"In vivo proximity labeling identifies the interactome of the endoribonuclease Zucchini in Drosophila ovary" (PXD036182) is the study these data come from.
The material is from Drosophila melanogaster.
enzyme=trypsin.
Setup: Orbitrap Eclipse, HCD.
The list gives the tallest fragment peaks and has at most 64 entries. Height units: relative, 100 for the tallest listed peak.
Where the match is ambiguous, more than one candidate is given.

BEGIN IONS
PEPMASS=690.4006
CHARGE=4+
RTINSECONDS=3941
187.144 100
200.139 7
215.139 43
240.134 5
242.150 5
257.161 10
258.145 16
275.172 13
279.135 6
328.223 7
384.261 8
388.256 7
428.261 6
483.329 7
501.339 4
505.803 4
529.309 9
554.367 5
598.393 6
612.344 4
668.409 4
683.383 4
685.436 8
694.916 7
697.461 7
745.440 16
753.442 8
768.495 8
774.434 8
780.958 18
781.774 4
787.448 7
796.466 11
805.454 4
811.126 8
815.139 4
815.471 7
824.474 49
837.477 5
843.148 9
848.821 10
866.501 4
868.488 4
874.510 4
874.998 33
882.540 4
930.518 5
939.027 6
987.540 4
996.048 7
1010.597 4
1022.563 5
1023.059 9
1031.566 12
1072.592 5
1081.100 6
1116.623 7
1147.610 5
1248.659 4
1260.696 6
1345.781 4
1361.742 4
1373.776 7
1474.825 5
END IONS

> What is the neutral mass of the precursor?
A neutral mass of 2757.573 Da follows from (m/z − 1.00728) × 4.

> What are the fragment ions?
mz,ion
275.17,y2
388.26,y3
501.34,y4
774.43,y7
694.92,y12²⁺
745.44,y13²⁺
780.96,y14²⁺
824.47,y15²⁺
875.00,y16²⁺
939.03,y17²⁺
996.05,y18²⁺
1031.57,y19²⁺
1081.10,y20²⁺
1116.62,y21²⁺
787.45,y22³⁺
811.13,y23³⁺
848.82,y24³⁺
215.14,b2
328.22,b3
598.39,b6
697.46,b7
768.50,b8
882.54,b9
1010.60,b10
505.80,b10²⁺
257.16,y2-H2O
258.15,y2-NH3
483.33,y4-H2O
815.47,y15-H2O²⁺
930.52,y17-NH3²⁺
987.54,y18-NH3²⁺
1022.56,y19-H2O²⁺
1023.06,y19-NH3²⁺
1072.59,y20-NH3²⁺
187.14,a2
200.14,int. AK
242.15,int. IQ
384.26,int. LAKA

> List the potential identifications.
  TLLAKAVANQTSATFLRVVGSELIQK, 99%

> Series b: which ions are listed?
b2, b3, b6, b7, b8, b9 and b10.

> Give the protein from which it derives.
26S proteasome regulatory subunit 4 (Rpt2, P48601), residues 232 to 257.

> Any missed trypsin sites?
The sequence shows 2: after K5 and R17.

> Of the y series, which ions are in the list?
y2, y3, y4, y7, y12, y13, y14, y15, y16, y17, y18, y19, y20, y21, y22, y23 and y24.